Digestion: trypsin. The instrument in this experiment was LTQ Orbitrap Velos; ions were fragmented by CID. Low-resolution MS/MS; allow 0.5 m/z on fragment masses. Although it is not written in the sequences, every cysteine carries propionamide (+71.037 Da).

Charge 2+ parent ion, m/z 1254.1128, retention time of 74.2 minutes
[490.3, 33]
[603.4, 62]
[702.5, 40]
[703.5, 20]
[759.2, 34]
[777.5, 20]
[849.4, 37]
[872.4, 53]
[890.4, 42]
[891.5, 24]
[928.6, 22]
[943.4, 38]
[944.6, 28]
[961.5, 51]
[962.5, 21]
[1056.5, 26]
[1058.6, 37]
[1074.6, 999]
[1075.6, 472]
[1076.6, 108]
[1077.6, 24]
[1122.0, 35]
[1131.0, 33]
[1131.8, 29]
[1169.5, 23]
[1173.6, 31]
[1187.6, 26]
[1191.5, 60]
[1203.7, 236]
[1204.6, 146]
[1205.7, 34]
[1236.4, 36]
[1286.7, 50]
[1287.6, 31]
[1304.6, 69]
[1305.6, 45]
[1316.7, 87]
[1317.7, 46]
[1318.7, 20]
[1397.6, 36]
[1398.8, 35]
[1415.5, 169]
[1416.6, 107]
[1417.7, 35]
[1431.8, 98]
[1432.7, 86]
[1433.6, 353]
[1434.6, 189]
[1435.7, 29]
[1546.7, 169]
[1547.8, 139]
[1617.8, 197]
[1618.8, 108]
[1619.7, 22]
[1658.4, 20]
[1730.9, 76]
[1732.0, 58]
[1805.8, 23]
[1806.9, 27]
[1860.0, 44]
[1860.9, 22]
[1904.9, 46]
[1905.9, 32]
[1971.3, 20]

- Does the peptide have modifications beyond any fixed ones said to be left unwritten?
  None.

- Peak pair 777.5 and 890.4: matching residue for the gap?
  The residue mass of leucine or isoleucine (L/I) is 113.1, which matches the gap of 112.9.

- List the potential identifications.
  VFTGDQELADDLEPQFVLDVEK, 0.99

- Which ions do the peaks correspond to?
  y9 1074.6 | y9 13C 1075.6 | b13 1433.6 | y10 1203.7 | y14 1617.8 | b13 13C 1434.6 | b13-H2O 1415.5 | y13 1546.7 | y10 13C 1204.6 | y13 13C 1547.8 | y14 13C 1618.8 | y12 1431.8 | y11 1316.7 | y12 13C 1432.7 | y15 1730.9 | b12 1304.6 | y5 603.4 | b11 1191.5 | y15 13C 1732.0 | b8-H2O 872.4 | b9 961.5 | b12-H2O 1286.7 | b17 1904.9 | y11 13C 1317.7 | b12 13C 1305.6 | y16 1860.0 | b8 890.4 | y6 702.5 | b9-H2O 943.4 | y7 849.4 | b10-H2O 1058.6 | b7-H2O 759.2 | y20++ 1131.0 | y4 490.3 | b17 13C 1905.9 | b11-H2O 1173.6 | b16 13C 1806.9 | y9-H2O 1056.5 | b8 13C 891.5 | b16 1805.8 | y16 13C 1860.9 | b9 13C 962.5 | y6 13C 703.5 | b7 777.5